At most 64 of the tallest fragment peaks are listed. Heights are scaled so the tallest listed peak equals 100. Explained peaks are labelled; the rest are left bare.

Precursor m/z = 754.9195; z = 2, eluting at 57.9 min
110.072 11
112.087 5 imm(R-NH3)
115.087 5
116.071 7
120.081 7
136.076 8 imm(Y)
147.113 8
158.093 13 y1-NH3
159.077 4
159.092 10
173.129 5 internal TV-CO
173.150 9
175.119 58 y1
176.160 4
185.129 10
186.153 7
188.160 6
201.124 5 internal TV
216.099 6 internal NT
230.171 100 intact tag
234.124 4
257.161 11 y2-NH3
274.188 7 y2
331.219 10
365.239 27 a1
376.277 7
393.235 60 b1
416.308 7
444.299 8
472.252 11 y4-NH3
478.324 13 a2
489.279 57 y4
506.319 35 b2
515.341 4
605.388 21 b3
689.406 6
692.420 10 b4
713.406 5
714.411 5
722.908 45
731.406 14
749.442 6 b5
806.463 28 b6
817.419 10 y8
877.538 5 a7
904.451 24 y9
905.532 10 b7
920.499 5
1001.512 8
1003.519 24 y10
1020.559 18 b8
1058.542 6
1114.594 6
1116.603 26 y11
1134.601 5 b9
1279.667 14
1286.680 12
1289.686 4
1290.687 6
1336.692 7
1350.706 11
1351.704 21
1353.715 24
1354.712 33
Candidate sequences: {"(+229.16)-YIVSGGVDNTVR": 0.99}
Modified residues: a TMT 6/10/11-plex tag on the N-terminus; Formula: C63[13C]4H110N17[15N]O21; Error: +3.1 ppm; Cleavages seen: 11 of 11; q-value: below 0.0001

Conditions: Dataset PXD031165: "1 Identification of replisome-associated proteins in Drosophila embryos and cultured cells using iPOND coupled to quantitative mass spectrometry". organism=Drosophila melanogaster. Sample conditions: extract: iPOND streptavidin pull-down of EdU-labelled nascent chromatin; multiplexed conditions: EdU pulse and thymidine chase replicates. The protein sample was treated with trypsin for digestion. Peptides were fragmented with HCD.